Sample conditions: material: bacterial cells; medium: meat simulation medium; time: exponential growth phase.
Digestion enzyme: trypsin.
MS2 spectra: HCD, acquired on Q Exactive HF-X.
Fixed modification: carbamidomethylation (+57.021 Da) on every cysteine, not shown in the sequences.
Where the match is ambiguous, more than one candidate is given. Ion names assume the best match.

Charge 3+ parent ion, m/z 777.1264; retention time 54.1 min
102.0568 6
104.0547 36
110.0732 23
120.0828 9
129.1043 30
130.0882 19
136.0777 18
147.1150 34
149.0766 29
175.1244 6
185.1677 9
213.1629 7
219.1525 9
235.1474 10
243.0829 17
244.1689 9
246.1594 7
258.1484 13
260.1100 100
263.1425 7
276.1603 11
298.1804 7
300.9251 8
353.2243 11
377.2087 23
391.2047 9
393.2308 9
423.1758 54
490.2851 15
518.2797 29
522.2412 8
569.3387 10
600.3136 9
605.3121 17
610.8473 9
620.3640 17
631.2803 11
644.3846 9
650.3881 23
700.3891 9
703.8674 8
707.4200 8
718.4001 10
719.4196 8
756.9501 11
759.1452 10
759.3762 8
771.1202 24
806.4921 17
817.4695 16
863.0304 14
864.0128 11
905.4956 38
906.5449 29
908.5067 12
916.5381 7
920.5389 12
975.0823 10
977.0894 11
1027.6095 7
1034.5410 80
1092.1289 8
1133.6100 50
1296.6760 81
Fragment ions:
147.1150	y1 +K
276.1603	y2 +E
377.2087	y3 +T
707.4200	y13++
756.9501	y14++ +V
806.4921	y15++ +V
863.0304	y16++ +I
906.5449	y17++ +S
975.0823	y18++ +H
518.2797	b5
605.3121	b6 +S
718.4001	b7 +I
817.4695	b8 +V
916.5381	b9 +V
920.5389	b18++
977.0894	b19++ +I
1027.6095	b20++ +T
1092.1289	b21++ +E
129.1043	y1-H2O
130.0882	y1-NH3
258.1484	y2-H2O
700.3891	b7-H2O
490.2851	a5
771.1202	precursor-H2O+++
102.0568	immonium E
110.0732	immonium H
Call: [Gln->pyro-Glu]-QLGVHSIVVGSAITRPQLITEK (confidence 90%)
Modified residues: cyclisation to pyroglutamate on the N-terminus
Molecular formula: C104H177N29O31
Calculated monoisotopic mass: 2328.3165 Da
Mass error: +17.5 ppm
Intensity explained: 35%
Bonds covered: 10 of 21
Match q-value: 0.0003
From protein: Putative N-acetylmannosamine-6-phosphate 2-epimerase (nanE, A0A1D2KAI5)
Protein positions: 202-223
Organism: Brochothrix thermosphacta
Order taken from the database: Q1-V4, G10-L18